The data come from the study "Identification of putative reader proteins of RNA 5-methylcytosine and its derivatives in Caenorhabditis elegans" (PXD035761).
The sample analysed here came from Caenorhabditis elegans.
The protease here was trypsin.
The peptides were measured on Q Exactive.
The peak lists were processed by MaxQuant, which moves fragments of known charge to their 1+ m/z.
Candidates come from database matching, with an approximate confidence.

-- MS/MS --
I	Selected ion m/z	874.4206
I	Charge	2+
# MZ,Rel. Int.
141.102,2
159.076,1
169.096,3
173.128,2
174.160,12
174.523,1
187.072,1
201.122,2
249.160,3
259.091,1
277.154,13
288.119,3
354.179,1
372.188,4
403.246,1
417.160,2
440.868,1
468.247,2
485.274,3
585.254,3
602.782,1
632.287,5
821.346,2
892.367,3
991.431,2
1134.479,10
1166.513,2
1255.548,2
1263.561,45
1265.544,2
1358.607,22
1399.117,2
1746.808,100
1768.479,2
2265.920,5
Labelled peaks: 173.128 is a2, 201.122 is b2, 354.179 is b4-H2O, 372.188 is b4, 468.247 is b5-NH3, 485.274 is b5, 632.287 is y11^2+, 1166.513 is y10, 1263.561 is y11
Call: SIGNLPGGVMQVC(+57.02)EMR
Reliability: fairly confident, 90%
Calculated monoisotopic mass: 1746.8215 Da | Precursor error: +2.9 ppm | Intensity explained: 25% | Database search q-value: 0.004 | Protein match: Malonyl-CoA decarboxylase, mitochondrial (mlcd-1, Q20048) | Residues: 101-116 | Organism: Caenorhabditis elegans | Observed mass: 1746.827 Da | Order not shown by the fragments: S1-I2, G3-N4, G7-R16